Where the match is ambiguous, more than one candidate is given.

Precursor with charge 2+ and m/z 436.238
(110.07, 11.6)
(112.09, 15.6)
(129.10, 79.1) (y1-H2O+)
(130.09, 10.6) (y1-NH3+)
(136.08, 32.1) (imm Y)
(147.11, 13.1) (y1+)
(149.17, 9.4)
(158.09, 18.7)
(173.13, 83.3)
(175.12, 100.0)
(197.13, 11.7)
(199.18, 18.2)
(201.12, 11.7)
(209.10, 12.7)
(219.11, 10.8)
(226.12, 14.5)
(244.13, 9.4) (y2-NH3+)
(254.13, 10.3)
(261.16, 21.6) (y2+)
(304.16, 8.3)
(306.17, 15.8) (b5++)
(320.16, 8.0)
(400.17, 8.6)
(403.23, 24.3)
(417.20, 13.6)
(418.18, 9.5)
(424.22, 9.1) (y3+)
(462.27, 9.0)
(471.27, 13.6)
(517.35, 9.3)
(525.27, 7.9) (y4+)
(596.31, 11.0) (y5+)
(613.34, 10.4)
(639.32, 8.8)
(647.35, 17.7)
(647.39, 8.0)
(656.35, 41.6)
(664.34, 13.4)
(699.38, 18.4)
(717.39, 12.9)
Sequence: KFATYNK (confidence 99%)
Share of listed intensity explained: 27%
Backbone bonds with an ion: 5 of 6
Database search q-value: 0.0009
From protein: Major outer membrane protein (HMPREF0397_1003, D5RCR8)
Organism: Fusobacterium nucleatum
Precursor neutral mass: 870.461 Da

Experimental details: The sample was obtained from Fusobacterium nucleatum subsp. nucleatum ATCC 23726. The sample: strain: ATCC 23726; material: cells; genome: NZ_CP028109.1. Protease for the digest: trypsin. Spectra were recorded on Orbitrap Fusion using HCD fragmentation.